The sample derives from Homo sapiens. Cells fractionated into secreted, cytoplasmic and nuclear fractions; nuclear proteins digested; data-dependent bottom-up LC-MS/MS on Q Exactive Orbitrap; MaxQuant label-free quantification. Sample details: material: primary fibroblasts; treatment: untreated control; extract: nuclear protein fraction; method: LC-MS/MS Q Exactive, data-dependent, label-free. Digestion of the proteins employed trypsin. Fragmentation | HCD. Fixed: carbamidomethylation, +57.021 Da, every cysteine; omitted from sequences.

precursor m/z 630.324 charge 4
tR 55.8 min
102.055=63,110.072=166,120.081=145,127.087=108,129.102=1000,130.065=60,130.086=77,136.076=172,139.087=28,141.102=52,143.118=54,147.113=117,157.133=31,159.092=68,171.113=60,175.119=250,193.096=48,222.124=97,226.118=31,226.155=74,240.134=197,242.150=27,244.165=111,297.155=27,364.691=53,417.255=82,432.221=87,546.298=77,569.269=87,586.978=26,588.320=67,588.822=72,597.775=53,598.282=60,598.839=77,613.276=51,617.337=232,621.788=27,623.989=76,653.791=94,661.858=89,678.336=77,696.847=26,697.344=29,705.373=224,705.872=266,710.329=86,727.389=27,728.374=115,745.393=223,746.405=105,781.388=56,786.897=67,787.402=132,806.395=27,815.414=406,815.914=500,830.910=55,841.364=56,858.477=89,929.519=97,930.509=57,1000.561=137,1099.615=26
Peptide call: KSTDHPKYSDM(ox)IVAAIQAEKNR (0.99)
PTMs: oxidation on M11; Calculated monoisotopic mass: 2517.2646 Da; Bonds covered: 13 of 21; Source protein: Histone H1.0 (H1-0, P07305); Location: 21-42; Organism: Homo sapiens; Observed mass: 2517.267 Da
Peak labels:
- 175.119: y1
- 617.337: y5
- 745.393: y6
- 136.076: Imm-Y
- 110.072: Imm-H
- 1000.561: y9
- 728.374: y6-NH3
- 929.519: y8
- 653.791: b11 2+
- 858.477: y7
- 569.269: b5
- 710.329: b12 2+
- 417.255: y3
- 546.298: y4
- 159.092: b3 2+
- 102.055: Imm-E
- 781.388: y14 2+
- 830.910: b15 2+
- 364.691: y6-NH3 2+
- 242.150: VAA internal
- 727.389: y6-H2O
- 1099.615: y10